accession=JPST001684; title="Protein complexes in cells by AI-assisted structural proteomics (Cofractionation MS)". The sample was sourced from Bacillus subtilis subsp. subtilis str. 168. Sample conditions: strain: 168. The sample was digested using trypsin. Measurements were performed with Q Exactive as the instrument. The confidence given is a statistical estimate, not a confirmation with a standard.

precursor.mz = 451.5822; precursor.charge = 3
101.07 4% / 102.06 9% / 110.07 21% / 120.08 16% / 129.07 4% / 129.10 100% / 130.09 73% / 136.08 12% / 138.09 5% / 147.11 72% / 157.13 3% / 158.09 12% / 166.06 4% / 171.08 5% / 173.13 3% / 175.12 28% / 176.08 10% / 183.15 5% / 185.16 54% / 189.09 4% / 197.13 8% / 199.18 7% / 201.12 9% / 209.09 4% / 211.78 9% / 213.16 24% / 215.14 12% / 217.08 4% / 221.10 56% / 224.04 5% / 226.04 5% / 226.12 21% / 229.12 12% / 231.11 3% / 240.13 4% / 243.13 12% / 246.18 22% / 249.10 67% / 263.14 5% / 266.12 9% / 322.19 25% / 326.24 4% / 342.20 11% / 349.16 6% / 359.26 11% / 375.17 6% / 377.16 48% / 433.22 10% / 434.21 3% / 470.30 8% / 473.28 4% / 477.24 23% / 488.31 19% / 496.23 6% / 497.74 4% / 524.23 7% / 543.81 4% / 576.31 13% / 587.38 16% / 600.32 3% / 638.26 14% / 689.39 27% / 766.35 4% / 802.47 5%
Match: (pyro)-QHQFNKVELVK [confident]
Formula: C62H97N17O17; Calculated mass: 1351.7248 Da; Error: -0.0 ppm; Bonds covered: 9 of 10; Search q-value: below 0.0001; Protein's organism: Bacillus subtilis
Assignments: Imm-Q (101.07), Imm-E (102.06), Imm-H (110.07), Imm-F (120.08), y1-18 (129.10), y1-17 (130.09), y1 (147.11), int LV-28 (185.16), int VE-28 (201.12), int LV (213.16), int EL-28 (215.14), a2 (221.10), int VE (229.12), int EL (243.13), y2 (246.18), b2 (249.10), int HQ (266.12), int VEL (342.20), a3 (349.16), y3 (359.26), b6-17^2 (375.17), b3 (377.16), b7^2 (433.22), y4-18 (470.30), y4 (488.31), a4 (496.23), b8^2 (497.74), b4 (524.23), y9-18^2 (543.81), y5 (587.38), b5 (638.26), b6 (766.35)